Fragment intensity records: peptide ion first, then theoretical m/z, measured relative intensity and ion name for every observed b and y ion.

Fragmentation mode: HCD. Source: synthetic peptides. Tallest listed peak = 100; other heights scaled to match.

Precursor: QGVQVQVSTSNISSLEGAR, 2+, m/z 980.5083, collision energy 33
- 175.119=97 "y(1)"
- 186.087=25 "b(2)"
- 246.156=21 "y(2)"
- 285.156=42 "b(3)"
- 303.178=29 "y(3)"
- 413.214=23 "b(4)"
- 916.479=27 "y(18)^2"
- 927.489=100 "b(9)"
- 1221.607=70 "y(12)"
- 1320.675=40 "y(13)"
- 1448.734=39 "y(14)"

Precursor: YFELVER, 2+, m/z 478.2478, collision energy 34
- 175.119=40 "y(1)"
- 304.162=12 "y(2)"
- 311.139=15 "b(2)"
- 403.230=16 "y(3)"
- 440.182=4 "b(3)"
- 516.314=43 "y(4)"
- 645.357=100 "y(5)"
- 792.425=47 "y(6)"

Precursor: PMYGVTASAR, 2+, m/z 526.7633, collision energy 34
- 175.119=23 "y(1)"
- 229.101=29 "b(2)"
- 246.156=1 "y(2)"
- 333.188=2 "y(3)"
- 392.164=3 "b(3)"
- 404.225=5 "y(4)"
- 449.185=5 "b(4)"
- 505.273=21 "y(5)"
- 548.254=1 "b(5)"
- 604.341=7 "y(6)"
- 661.363=47 "y(7)"
- 824.426=100 "y(8)"
- 955.467=39 "y(9)"

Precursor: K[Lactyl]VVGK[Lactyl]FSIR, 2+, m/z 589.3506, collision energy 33
- 175.119=12 "y(1)"
- 288.203=2 "y(2)"
- 300.192=18 "b(2)"
- 361.713=1 "y(5)^2"
- 375.235=6 "y(3)"
- 399.260=5 "b(3)"
- 402.237=1 "b(6)^2"
- 439.758=1 "y(7)^2"
- 456.282=1 "b(4)"
- 522.303=9 "y(4)"
- 656.398=1 "b(5)"
- 722.420=4 "y(5)"
- 779.441=45 "y(6)"
- 878.509=100 "y(7)"
- 977.578=16 "y(8)"

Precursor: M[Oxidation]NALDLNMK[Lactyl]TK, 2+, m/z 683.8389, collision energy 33
- 147.113=45 "y(1)"
- 248.160=12 "y(2)"
- 262.086=100 "b(2)"
- 333.123=86 "b(3)"
- 446.207=17 "b(4)"
- 448.277=35 "y(3)"
- 561.234=5 "b(5)"
- 579.317=24 "y(4)"
- 674.318=8 "b(6)"
- 693.360=41 "y(5)"
- 806.444=43 "y(6)"
- 921.471=81 "y(7)"
- 1034.555=66 "y(8)"
- 1105.592=32 "y(9)"
- 1219.635=9 "y(10)"